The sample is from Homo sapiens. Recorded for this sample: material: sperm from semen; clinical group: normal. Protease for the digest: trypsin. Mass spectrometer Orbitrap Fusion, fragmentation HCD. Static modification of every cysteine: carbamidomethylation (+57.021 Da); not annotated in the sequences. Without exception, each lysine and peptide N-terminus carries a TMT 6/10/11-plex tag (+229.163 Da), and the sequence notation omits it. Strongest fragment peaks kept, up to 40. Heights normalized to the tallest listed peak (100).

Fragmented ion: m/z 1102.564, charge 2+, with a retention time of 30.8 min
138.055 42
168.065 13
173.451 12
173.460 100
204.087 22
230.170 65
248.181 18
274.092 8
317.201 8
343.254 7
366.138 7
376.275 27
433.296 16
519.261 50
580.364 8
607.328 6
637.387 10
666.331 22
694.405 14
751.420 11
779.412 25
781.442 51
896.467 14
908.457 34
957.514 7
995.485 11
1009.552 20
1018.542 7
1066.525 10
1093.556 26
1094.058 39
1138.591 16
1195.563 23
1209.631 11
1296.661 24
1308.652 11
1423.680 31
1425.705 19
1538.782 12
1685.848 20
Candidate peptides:
1. SSDFLESAELDSGGFGK - very strong, 99%
Molecular formula: C91[13C]8H152N20[15N]2O34; Calculated mass: 2203.1050 Da; Cleavages seen: 15 of 16; Measured neutral mass: 2203.113 Da
Peaks accounted for:
230.170: tag ion
317.201: b1+
376.275: y1+
433.296: y2+
519.261: b3+
580.364: y3+
637.387: y4+
666.331: b4+
694.405: y5+
751.420: a5+
779.412: b5+
781.442: y6+
896.467: y7+
908.457: b6+
995.485: b7+
1009.552: y8+
1066.525: b8+
1093.556: parent-H2O++
1094.058: parent-H2O++ isotope
1138.591: y9+
1195.563: b9+
1209.631: y10+
1296.661: y11+
1308.652: b10+
1423.680: b11+
1425.705: y12+
1538.782: y13+
1685.848: y14+